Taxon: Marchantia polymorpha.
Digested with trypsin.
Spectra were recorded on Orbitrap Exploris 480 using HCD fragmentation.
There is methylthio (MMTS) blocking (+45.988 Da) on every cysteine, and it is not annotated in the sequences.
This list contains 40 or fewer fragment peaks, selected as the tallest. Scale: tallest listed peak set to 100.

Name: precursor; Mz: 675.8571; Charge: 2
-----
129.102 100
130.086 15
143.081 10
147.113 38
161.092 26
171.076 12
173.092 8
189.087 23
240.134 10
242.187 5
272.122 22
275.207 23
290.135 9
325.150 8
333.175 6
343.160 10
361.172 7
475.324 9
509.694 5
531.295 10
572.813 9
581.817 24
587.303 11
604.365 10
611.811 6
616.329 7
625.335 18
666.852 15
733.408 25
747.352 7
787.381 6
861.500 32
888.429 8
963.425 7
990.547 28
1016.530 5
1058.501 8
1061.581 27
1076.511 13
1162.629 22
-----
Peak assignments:
- y1-H2O, 129.102
- y1-NH3, 130.086
- y1, 147.113
- a2, 161.092
- b2-H2O, 171.076
- int. TA, 173.092
- b2, 189.087
- int. LK, 242.187
- b3-H2O, 272.122
- y2, 275.207
- b3, 290.135
- a4, 333.175
- b4-H2O, 343.160
- b4, 361.172
- y4, 475.324
- y9 2+, 531.295
- y10-H2O 2+, 572.813
- y10 2+, 581.817
- y5, 604.365
- y11-H2O 2+, 616.329
- y11 2+, 625.335
- prec-H2O 2+, 666.852
- y6, 733.408
- b7, 747.352
- y7, 861.500
- b9, 963.425
- y8, 990.547
- b10-H2O, 1058.501
- y9, 1061.581
- b10, 1076.511
- y10, 1162.629
Candidate: TSTAEKEESLKK
Est. probability: 0.99
Other contenders: nothing close
Modified residues: none
Molecular formula: C56H99N15O23
Precursor mass error: -3.1 ppm
Cleavages seen: 11 of 11
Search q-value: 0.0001
Observed mass: 1349.700 Da
Order not shown by the fragments: none